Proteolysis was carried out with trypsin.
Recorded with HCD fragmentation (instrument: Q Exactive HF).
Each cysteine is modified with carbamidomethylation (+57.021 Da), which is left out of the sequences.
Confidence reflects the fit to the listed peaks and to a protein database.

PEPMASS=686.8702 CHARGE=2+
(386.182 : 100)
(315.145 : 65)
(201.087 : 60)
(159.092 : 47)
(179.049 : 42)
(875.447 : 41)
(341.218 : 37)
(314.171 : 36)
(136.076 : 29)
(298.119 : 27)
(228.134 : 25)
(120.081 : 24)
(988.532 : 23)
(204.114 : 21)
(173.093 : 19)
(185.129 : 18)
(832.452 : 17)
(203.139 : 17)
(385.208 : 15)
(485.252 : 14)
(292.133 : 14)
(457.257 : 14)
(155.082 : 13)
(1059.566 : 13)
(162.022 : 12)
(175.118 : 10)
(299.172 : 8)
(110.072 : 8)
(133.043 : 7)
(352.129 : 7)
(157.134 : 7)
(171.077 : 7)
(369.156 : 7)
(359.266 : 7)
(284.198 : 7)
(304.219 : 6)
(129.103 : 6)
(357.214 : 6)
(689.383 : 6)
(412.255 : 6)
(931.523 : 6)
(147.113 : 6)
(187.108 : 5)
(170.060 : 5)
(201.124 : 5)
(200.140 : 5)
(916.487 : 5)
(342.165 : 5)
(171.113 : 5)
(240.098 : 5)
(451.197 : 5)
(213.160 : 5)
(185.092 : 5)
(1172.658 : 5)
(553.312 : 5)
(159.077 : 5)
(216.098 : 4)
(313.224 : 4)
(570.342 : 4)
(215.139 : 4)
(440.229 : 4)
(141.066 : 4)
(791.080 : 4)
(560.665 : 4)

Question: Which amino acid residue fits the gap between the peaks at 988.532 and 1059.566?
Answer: The gap is 71.034, which matches alanine (A), residue mass 71.037.

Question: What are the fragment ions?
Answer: {"147.113": "y1 +K", "359.266": "y3 +VL", "689.383": "y6 +NSE", "875.447": "y8 +GE", "988.532": "y9 +L", "1059.566": "y10 +A", "1172.658": "y11 +L", "201.087": "b2 +AE", "314.171": "b3 +L", "385.208": "b4 +A", "129.103": "y1-18", "173.093": "a2", "357.214": "a4"}

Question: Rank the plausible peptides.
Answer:
- AELALGENSEVLK (99%)

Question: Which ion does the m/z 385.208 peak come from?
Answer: The ion b4 gives the peak at m/z 385.208; it corresponds to the first 4 residues (AELA), charge 1+.

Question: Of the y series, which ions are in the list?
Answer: y1, y3, y6, y8, y9, y10 and y11.

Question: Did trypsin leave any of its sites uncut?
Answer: None were missed.

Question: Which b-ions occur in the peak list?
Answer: b2, b3 and b4.